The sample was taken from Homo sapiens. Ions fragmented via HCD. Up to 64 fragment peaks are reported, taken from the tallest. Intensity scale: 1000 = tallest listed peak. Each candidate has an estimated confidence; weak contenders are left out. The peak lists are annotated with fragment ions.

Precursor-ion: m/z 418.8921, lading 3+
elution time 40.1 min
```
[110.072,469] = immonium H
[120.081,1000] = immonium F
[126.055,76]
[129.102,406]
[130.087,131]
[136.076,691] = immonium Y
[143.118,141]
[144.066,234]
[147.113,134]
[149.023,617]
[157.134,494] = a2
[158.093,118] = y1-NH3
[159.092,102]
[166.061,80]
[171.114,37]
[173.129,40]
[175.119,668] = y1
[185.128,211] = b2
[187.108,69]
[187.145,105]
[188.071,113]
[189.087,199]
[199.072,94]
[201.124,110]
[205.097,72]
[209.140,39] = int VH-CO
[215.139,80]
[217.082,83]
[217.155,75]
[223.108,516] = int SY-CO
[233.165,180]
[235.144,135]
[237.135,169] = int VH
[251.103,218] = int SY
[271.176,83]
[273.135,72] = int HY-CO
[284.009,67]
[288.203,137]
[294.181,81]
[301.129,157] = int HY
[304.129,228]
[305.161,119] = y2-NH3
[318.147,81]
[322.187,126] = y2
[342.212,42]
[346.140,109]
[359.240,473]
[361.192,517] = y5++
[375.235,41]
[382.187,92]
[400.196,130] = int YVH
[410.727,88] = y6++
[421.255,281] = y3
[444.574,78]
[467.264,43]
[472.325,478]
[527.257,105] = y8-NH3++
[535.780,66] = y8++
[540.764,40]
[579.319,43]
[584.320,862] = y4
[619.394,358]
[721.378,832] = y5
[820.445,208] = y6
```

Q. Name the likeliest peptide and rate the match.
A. LASYVHYVFR - secure

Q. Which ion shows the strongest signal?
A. Ion: immonium F. m/z: 120.081. Corresponds to the immonium ion of phenylalanine.

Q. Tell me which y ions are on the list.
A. y1, y2, y3, y4, y5, y6 and y8.

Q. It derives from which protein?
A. Dedicator of cytokinesis protein 8 (DOCK8, Q8NF50), residues 848 to 857.

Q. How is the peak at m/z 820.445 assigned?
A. At m/z 820.445 the ion is y6, which denotes the last 6 residues (VHYVFR), charge 1+.